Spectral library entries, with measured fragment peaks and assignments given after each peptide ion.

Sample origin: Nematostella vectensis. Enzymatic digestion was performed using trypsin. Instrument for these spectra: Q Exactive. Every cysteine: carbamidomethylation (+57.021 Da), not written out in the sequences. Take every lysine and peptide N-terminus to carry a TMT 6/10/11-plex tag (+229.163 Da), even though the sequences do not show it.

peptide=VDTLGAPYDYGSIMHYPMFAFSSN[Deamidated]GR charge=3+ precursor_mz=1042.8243
- 104.053   5.2 immonium M
- 110.071   100.0 immonium H
- 120.081   6.3 immonium F
- 136.075   29.2 immonium Y
- 158.092   4.9 y1-17
- 175.119   12.1 y1
- 176.160   7.6
- 215.113   4.2 y2-17
- 229.100   3.9 internal-PM
- 230.170   43.8 whole tag
- 232.140   57.3 y2
- 241.111   6.9 internal-MH-28
- 261.123   5.5 internal-PY
- 269.106   13.9 internal-MH
- 273.134   16.1 internal-HY-28
- 279.098   3.2 internal-YD
- 290.112   4.5
- 301.129   13.8 internal-HY
- 301.243   9.1 a1
- 329.238   13.2 b1
- 343.253   4.1
- 376.149   40.6 internal-PYD
- 376.275   12.4
- 432.169   7.6 internal-MHY
- 444.264   21.1 b2
- 447.208   4.2 internal-PMFA
- 448.274   5.7
- 505.317   4.0
- 511.215   3.3
- 521.231   6.0 y5
- 545.312   11.4 b3
- 596.234   5.6 internal-PYDYG
- 630.401   3.5 a4
- 658.396   16.7 b4
- 665.255   5.5
- 668.298   6.1 y6
- 683.265   3.3 internal-PYDYGS
- 715.417   27.1 b5
- 739.335   7.1 y7
- 758.460   9.8 a6
- 786.454   92.8 b6
- 883.506   7.5 b7
- 886.403   7.1 y8
- 1017.443   3.8 y9
- 1046.571   8.1 b8
- 1096.483   3.6 y10-18
- 1114.496   95.2 y10
- 1161.598   30.7 b9
- 1277.556   25.7 y11
- 1324.660   7.7 b10
- 1381.681   5.9 b11
- 1414.618   15.8 y12
- 1450.703   11.0 b12-18
- 1468.715   8.6 b12
- 1545.656   8.6 y13
- 1563.785   3.5 b13-18
- 1581.796   4.6 b13
- 1613.871   5.7
- 1712.839   9.4 b14
- 1849.890   5.1 b15
- 1927.987   5.3
- 2020.954   8.1
- 2085.116   63.3
- 3020.705   4.3
Probability correct: 99%

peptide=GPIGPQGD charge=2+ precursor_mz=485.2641
- 101.071   6.6 immonium Q
- 102.055   1.3
- 110.071   16.3
- 112.087   1.1
- 115.086   19.7
- 116.034   1.2 y1-18
- 134.044   17.4 y1
- 136.075   1.5
- 155.081   11.7 internal-GP
- 155.091   1.9
- 169.060   1.3
- 172.107   12.3
- 173.055   4.0 y2-18
- 173.128   27.3
- 176.159   1.6
- 178.627   3.1
- 186.086   1.3 internal-QG
- 188.159   1.1
- 191.065   12.1 y2
- 198.123   2.2 internal-PQ-28
- 201.122   4.6
- 226.117   18.7 internal-PQ
- 230.169   15.2 whole tag
- 235.169   5.3
- 248.113   1.7
- 248.179   8.3
- 249.097   3.5
- 259.195   1.2 a1
- 266.124   3.9
- 277.677   1.5
- 283.138   7.8 internal-GPQ
- 284.086   1.2
- 287.190   16.3 b1
- 301.112   2.8 y3-18
- 365.191   1.6
- 376.274   16.0
- 384.243   6.4 b2
- 399.149   5.6 y4-17
- 416.176   1.9 y4
- 418.744   1.3
- 437.772   1.6
- 438.171   2.1
- 442.912   1.5
- 467.253   1.5
- 469.331   33.2 a3
- 489.358   7.0
- 495.779   1.5
- 497.326   39.7 b3
- 503.290   1.8
- 510.358   2.1
- 526.352   4.5 a4
- 544.810   1.6
- 554.347   100.0 b4
- 572.330   1.6
- 588.425   1.6
- 650.416   1.7
- 665.296   1.6
- 668.426   3.7
- 700.365   1.1
- 751.462   5.5 a6
- 760.473   4.0
- 779.455   3.9 b6
- 871.505   1.2
- 872.414   1.1
Probability correct: 99%